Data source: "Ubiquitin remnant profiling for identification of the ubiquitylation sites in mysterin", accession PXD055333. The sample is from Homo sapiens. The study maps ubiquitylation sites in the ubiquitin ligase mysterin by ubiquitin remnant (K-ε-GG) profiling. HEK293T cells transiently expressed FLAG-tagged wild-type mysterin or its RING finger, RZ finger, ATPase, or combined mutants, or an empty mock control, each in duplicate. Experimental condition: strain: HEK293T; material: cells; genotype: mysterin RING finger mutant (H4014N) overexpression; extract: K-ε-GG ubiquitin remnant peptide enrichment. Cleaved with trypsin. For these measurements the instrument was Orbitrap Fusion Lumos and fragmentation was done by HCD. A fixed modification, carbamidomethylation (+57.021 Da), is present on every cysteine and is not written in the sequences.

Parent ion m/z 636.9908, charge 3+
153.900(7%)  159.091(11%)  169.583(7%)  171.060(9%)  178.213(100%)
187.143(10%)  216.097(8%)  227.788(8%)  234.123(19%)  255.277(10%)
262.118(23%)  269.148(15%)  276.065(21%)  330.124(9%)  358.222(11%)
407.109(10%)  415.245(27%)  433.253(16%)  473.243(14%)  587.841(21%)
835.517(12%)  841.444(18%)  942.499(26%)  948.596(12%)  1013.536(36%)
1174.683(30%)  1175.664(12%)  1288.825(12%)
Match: DCMLTNPELLK[+114.0429]VFSK
Estimated probability: 65%
Runners-up: DCMLTNPELLKVFSK[+114.0429] (25%)
Marked peaks (top candidate): 276.065 = b2; 407.109 = b3; 587.841 = y9++; 835.517 = y6; 948.596 = y7; 1174.683 = y9